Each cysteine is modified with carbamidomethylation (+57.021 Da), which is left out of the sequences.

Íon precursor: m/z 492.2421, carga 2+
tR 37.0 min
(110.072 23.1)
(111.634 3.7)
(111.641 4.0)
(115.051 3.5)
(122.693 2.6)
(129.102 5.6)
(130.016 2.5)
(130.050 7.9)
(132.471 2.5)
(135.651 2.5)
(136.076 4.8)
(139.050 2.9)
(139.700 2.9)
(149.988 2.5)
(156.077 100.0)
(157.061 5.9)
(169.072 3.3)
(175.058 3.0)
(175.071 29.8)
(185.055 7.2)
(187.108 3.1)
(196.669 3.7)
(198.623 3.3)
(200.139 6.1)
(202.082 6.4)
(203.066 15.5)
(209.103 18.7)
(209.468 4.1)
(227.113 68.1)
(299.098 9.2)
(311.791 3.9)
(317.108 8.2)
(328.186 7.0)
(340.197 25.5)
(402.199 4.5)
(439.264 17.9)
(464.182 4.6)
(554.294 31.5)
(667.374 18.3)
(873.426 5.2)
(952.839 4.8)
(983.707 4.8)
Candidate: DSNLDVIAH
Match confidence: 99%
Theoretical neutral mass: 982.4720 Da
Error: -2.4 ppm
Backbone bonds with an ion: 7 of 8
Protein: Uncharacterized protein KIAA0825 (KIAA0825, Q8IV33)
Organism: Homo sapiens
Neutral mass: 982.470 Da
Stretches of unproven order: D1-S2
Identified fragments: y1 +H = 156.077, y2 +A = 227.113, y3 +I = 340.197, y4 +V = 439.264, y5 +D = 554.294, y6 +L = 667.374, b2 +DS = 203.066, b3 +N = 317.108, y2-H2O = 209.103, b2-H2O = 185.055, b3-H2O = 299.098, a2 = 175.071, SN internal = 202.082, LDV internal = 328.186, imm. H = 110.072

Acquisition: The sample was obtained from Homo sapiens. The fragmentation method was HCD.